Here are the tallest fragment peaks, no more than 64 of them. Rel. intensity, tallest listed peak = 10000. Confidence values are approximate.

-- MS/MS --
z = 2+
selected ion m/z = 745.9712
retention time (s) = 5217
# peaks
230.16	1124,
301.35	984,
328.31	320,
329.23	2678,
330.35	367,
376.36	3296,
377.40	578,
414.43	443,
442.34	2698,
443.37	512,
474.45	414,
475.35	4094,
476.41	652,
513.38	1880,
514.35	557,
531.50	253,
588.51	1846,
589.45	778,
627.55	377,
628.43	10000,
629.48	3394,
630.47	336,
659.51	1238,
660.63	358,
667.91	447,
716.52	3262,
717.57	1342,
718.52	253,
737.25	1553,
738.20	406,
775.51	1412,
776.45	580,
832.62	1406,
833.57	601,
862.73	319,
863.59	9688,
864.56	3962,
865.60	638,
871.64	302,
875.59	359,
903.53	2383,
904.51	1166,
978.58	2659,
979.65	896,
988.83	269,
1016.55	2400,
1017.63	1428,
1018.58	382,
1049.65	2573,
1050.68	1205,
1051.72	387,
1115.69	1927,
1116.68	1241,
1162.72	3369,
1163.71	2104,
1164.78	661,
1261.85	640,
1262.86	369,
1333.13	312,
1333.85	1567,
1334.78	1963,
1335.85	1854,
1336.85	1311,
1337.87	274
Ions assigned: b4 628.43, y6 863.59, y2 475.35, y6 isotope 864.56, b4 isotope 629.48, y9 1162.72, y1 376.36, y5 716.52, b2 442.34, b1 329.23, y7 978.58, y8 1049.65, b8 1016.55, b7 903.53, y9 isotope 1163.71, b9 1115.69, b3 513.38, y3 588.51, precursor-H2O^2 737.25, b8 isotope 1017.63, b5 775.51, b6 832.62, y5 isotope 717.57, b9 isotope 1116.68, y4 659.51, y8 isotope 1050.68, b7 isotope 904.51, a1 301.35, y7 isotope 979.65, y3 isotope 589.45, y2 isotope 476.41, b6 isotope 833.57, b5 isotope 776.45, y1 isotope 377.40, b3 isotope 514.35, b2 isotope 443.37, a2 414.43, a7 875.59, y4 isotope 660.63
Peptide call: [+229.1629]-VLADFGAIVK[+229.1629]
Certainty: firm
Could also be: none close
Modified residues: a TMT 6/10/11-plex tag on the N-terminus and a TMT 6/10/11-plex tag on K10
Elemental formula: C65[13C]8H121N13[15N]2O17
Order not shown by the fragments: none

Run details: Origin (species): Synechococcus elongatus PCC 7942 = FACHB-805. Pellet and supernatant proteins chloroform-methanol extracted, trypsin digested, TMT labelled and fractionated; nano C18 Reprosil column, 180 min ACN gradient, Orbitrap Fusion Lumos DDA top20 HCD. Recorded for this sample: strain: PCC 7942; time: dusk; extract: soluble supernatant fraction. enzyme=trypsin. Instrument and fragmentation method: Orbitrap Fusion Lumos, CID. Expect fragment mass errors of up to 0.5 m/z.